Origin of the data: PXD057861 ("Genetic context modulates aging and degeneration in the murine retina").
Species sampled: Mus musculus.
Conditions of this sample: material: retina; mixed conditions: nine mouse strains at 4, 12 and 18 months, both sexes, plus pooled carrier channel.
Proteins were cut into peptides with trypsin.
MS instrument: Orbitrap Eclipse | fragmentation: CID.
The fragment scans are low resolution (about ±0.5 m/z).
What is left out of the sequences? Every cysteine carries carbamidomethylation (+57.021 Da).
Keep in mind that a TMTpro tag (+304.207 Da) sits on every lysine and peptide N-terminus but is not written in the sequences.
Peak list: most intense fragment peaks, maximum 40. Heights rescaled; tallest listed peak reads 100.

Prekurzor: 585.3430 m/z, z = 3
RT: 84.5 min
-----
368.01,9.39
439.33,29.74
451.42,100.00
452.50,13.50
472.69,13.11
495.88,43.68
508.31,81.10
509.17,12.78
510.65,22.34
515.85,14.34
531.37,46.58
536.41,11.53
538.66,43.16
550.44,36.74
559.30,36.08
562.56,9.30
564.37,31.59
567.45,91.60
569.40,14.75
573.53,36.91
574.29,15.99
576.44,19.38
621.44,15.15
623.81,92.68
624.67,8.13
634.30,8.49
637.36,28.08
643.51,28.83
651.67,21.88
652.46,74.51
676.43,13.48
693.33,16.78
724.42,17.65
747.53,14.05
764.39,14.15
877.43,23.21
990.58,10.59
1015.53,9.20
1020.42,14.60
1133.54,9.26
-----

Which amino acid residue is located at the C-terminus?
Lysine, symbol K.

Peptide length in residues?
Residues: 10.

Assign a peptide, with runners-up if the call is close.
AMLQEIANQK
How sure: very high, 99%

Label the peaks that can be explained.
451.42 -> y1 | 693.33 -> y3 | 764.39 -> y4 | 990.58 -> b6 | 495.88 -> b6^2 | 531.37 -> b7^2 | 652.46 -> b9^2 | 676.43 -> y3-NH3 | 643.51 -> b9-H2O^2 | 439.33 -> y5^2 or b5^2 | 877.43 -> b5 or y5 | 452.50 -> y1+i

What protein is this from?
Histone deacetylase complex subunit SAP130 (Sap130, Q8BIH0), residues 937 to 946.